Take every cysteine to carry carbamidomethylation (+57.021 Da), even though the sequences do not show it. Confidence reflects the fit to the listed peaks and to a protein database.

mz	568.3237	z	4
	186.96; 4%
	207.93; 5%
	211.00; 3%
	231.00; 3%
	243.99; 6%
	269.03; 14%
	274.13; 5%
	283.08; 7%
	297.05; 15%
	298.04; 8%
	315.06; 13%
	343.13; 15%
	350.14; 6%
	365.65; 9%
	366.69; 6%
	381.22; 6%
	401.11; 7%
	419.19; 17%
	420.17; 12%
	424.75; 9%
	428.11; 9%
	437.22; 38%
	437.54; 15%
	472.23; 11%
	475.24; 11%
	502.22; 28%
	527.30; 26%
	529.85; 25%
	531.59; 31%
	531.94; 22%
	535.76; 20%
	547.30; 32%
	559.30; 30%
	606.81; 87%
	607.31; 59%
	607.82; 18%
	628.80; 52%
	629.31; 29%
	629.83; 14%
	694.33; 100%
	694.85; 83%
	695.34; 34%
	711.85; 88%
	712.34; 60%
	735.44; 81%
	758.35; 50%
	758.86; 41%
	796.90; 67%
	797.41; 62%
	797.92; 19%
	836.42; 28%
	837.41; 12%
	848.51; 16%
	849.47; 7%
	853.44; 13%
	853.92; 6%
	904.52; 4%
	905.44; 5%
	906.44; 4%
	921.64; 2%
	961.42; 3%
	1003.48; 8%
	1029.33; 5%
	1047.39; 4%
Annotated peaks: 283.08 y5^2, 735.44 y7 +GL, 848.51 y8 +L, 424.75 y8^2, 961.42 y9 +L, 529.85 y10^2 +P, 758.35 y16^2, 836.42 y17^2 +R, 343.13 b3 +RAD, 472.23 b4 +E, 606.81 b12^2, 437.54 b13^3 +P, 711.85 b14^2 +L, 475.24 b14^3, 796.90 b16^2 +LG, 531.94 b16^3, 853.44 b17^2 +L, 547.30 y5-H2O, 315.06 a3, 849.47 y8 iso1
Proposed sequence: RADEQRAAGSVAPLLGLPIAHK 99%
Modified residues: none; Chemical formula: C99H168N32O29; Calculated mass: 2269.2655 Da; Mass error: +0.1 ppm; Explained intensity: 39%; Source protein: Glutamyl-tRNA(Gln) amidotransferase subunit A (gatA, A0A1E7YM07); Measured neutral mass: 2269.266 Da; Residues whose order the peaks leave open: R1-D3, A7-A12, P18-K22

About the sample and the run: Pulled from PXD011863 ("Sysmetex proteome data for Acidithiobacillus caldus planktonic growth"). This sample is of Acidithiobacillus caldus origin. Experimental condition: material: planktonic cells. For digestion, trypsin was used. Mass spectrometer used: LTQ Orbitrap Elite. The fragment scans are low resolution (about ±0.5 m/z).